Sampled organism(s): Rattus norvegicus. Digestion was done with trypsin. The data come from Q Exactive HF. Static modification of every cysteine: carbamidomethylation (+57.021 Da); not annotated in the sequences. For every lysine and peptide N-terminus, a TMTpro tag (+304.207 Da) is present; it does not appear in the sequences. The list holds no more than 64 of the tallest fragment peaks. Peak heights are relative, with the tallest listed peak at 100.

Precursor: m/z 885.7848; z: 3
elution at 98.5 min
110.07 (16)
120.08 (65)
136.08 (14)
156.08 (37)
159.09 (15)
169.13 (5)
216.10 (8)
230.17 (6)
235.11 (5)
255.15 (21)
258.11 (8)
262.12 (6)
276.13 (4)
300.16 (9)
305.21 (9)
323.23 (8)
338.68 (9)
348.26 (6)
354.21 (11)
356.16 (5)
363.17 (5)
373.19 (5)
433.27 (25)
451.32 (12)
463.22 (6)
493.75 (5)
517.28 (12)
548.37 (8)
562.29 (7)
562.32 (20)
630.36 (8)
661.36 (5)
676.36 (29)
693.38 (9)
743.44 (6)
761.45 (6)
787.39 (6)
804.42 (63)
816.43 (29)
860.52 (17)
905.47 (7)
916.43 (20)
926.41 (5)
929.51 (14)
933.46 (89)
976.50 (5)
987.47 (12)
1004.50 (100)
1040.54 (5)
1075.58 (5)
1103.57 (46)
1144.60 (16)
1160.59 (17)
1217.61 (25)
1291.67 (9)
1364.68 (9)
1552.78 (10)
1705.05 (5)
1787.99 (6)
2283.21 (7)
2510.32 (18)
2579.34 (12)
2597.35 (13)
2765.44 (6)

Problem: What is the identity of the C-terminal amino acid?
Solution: Histidine, symbol H.

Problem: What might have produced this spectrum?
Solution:
1) QENQEAVGGFFSQIGELYVVH (prob. 0.99)

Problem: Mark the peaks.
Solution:
m/z 110.07: imm(H)
m/z 120.08: imm(F)
m/z 136.08: imm(Y)
m/z 156.08: y1
m/z 216.10: internal SQ
m/z 235.11: internal FS
m/z 255.15: y2
m/z 258.11: internal QE
m/z 262.12: internal GGF
m/z 300.16: internal EAV
m/z 305.21: whole tag
m/z 354.21: y3
m/z 363.17: internal FSQ
m/z 433.27: b1
m/z 463.22: internal GELY
m/z 517.28: y4
m/z 562.32: b2
m/z 630.36: y5
m/z 676.36: b3
m/z 787.39: b4-NH3
m/z 804.42: b4
m/z 816.43: y7
m/z 905.47: a5
m/z 916.43: b5-NH3
m/z 929.51: y8
m/z 933.46: b5
m/z 976.50: a6
m/z 987.47: b6-NH3
m/z 1004.50: b6
m/z 1040.54: y9-NH3
m/z 1075.58: a7
m/z 1103.57: b7
m/z 1144.60: y10
m/z 1160.59: b8
m/z 1217.61: b9
m/z 1291.67: y11
m/z 1364.68: b10
m/z 1552.78: y14

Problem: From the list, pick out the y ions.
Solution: y1, y2, y3, y4, y5, y7, y8, y10, y11 and y14.